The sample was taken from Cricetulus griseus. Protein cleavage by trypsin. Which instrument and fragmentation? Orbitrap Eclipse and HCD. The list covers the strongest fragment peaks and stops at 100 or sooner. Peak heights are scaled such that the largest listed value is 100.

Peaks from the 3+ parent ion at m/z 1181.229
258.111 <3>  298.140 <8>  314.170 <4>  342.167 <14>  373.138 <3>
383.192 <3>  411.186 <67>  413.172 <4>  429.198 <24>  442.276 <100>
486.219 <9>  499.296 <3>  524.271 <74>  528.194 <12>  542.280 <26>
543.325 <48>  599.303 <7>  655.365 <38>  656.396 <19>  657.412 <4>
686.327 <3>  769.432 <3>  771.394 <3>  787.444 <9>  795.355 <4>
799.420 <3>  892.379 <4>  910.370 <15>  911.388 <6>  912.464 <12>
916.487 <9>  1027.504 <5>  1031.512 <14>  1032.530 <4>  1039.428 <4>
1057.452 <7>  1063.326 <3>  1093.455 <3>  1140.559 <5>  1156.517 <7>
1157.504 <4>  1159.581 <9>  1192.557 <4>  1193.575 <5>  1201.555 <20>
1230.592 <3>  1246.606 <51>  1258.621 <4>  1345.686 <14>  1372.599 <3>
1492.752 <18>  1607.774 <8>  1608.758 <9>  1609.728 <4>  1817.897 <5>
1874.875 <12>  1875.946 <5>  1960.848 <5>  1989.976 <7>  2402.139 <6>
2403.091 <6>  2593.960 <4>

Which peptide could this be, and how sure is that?
(+42.01)-ADLSLLQEDLPEDADGPLDFVSQDEMLTPLGR (prob. 99%)

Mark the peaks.
442.276 [y4], 524.271 [b5-H2O], 411.186 [b4-H2O], 1246.606 [y11], 543.325 [y5], 655.365 [b6], 542.280 [b5], 429.198 [b4], 1201.555 [y22^2], 656.396 [y6], 1492.752 [y13], 1031.512 [y9], 342.167 [b3], 1345.686 [y12], 528.194 [internal PEDAD], 912.464 [b8], 787.444 [y7], 1159.581 [y10], 916.487 [y8], 486.219 [internal LQED], 1607.774 [y14], 1989.976 [y18], 2402.139 [y22], 1140.559 [b10], 1027.504 [b9], 1817.897 [y16], 1192.557 [y22-H2O^2], 314.170 [a3], 769.432 [y7-H2O], 383.192 [internal DGPL]

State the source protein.
Serine/threonine-protein phosphatase 4 regulatory subunit 1 (A0A8C2LFM3), residues 2 to 33.

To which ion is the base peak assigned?
The m/z 442.276 peak is y4, meaning the last 4 residues (PLGR), charge 1+.